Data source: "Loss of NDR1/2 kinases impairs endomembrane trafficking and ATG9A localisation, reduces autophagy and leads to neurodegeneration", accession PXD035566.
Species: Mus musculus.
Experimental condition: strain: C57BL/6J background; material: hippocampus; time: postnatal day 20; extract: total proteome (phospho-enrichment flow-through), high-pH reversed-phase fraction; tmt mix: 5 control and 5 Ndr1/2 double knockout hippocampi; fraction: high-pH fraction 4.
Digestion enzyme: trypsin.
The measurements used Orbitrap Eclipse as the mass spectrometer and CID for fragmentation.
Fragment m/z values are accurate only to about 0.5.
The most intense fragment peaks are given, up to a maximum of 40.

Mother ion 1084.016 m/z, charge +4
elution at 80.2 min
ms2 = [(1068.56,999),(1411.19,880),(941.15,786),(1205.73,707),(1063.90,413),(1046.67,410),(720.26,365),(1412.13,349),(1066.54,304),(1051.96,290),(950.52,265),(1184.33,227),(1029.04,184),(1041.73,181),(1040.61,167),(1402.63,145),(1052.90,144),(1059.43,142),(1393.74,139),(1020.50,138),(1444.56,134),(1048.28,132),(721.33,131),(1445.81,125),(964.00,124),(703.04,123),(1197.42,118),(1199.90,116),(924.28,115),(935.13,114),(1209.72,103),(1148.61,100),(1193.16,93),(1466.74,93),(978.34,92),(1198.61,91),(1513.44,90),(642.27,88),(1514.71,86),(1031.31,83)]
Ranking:
1. [+229.1629]-M[+15.9949]SLEFATGDSTQPNGGLSHTGTPK[+229.1629]PPGVQMDQPC[+57.0215]C[+57.0215]R (0.60)
Marked peaks:
m/z 941.15: y24+++
m/z 1205.73: b31+++
m/z 720.26: y5
m/z 1444.56: y12
m/z 721.33: y5 isotope
m/z 964.00: b24+++
m/z 1197.42: b9
m/z 924.28: b6
m/z 1198.61: b9 isotope